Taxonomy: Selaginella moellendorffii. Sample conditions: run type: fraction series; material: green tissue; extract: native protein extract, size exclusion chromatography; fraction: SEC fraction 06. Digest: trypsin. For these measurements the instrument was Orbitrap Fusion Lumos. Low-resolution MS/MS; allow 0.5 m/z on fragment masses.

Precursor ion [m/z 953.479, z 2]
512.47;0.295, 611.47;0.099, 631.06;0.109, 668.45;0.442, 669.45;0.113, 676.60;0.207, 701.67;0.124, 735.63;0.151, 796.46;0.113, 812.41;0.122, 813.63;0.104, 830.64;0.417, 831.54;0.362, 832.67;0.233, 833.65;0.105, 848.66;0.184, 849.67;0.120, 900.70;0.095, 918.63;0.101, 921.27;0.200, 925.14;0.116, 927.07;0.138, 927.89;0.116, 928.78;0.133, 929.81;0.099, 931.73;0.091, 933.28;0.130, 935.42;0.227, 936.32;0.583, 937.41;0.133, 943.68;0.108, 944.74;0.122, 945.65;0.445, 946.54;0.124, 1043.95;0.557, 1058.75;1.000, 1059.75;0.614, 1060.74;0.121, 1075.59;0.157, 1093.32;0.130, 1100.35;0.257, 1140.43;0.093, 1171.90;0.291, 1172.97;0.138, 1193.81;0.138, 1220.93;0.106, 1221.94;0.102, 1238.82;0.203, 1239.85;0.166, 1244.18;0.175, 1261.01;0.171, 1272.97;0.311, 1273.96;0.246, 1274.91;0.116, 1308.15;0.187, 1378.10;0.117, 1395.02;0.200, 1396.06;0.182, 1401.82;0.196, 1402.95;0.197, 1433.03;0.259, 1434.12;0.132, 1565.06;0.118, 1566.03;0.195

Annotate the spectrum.
512.47 (y4) | 611.47 (y5) | 668.45 (y6) | 945.65 (y8) | 1058.75 (y9) | 1171.90 (y10) | 1272.97 (y11) | 1401.82 (y12) | 701.67 (y12^2+) | 1565.06 (y13) | 735.63 (b6) | 848.66 (b7) | 1238.82 (b10) | 1395.02 (b12) | 830.64 (b7-18) | 943.68 (b8-18) | 944.74 (prec-18^2+) | 669.45 (y6 isotope) | 849.67 (b7 isotope) | 946.54 (y8 isotope) | 1059.75 (y9 isotope) | 1172.97 (y10 isotope) | 1239.85 (b10 isotope) | 1273.96 (y11 isotope) | 1396.06 (b12 isotope) | 1402.95 (y12 isotope)

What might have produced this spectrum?
ELVYETILNYGVSYDK (prob. 0.99)

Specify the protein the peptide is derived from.
Band 7 domain-containing protein (SELMODRAFT_227516, D8R202), residues 119 to 134 (not unique: other genes encoding it, 1).

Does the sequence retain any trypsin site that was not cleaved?
No.